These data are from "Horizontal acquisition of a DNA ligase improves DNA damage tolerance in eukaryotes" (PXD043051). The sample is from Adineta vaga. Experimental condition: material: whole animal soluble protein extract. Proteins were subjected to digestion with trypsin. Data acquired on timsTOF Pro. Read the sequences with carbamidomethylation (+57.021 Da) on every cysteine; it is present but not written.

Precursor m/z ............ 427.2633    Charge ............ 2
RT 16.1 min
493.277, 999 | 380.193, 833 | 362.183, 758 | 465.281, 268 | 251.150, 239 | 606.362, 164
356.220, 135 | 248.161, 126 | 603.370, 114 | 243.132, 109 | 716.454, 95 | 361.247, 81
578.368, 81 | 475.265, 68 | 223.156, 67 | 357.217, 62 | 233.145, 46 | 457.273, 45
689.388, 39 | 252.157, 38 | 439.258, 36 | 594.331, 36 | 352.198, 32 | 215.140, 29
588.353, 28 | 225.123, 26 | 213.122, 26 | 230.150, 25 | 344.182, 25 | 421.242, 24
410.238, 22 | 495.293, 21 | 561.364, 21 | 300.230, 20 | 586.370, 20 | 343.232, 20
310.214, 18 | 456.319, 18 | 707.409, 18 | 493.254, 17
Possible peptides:
1. HIEILTK 75%
2. HLELLTK 20%
The I/L forms fit the peaks equally well.
Observed mass: 852.512 Da
Assignments under the best match:
215.140 → internal LT
223.156 → a(2)+
225.123 → internal IE-H2O
230.150 → y(2)-H2O+
243.132 → internal IE
248.161 → y(2)+
251.150 → b(2)+
343.232 → y(3)-H2O+
352.198 → a(3)+
356.220 → internal IEI
361.247 → y(3)+
362.183 → b(3)-H2O+
380.193 → b(3)+
456.319 → y(4)-H2O+
465.281 → a(4)+
475.265 → b(4)-H2O+
493.277 → b(4)+
578.368 → a(5)+
588.353 → b(5)-H2O+
603.370 → y(5)+
606.362 → b(5)+
707.409 → b(6)+
716.454 → y(6)+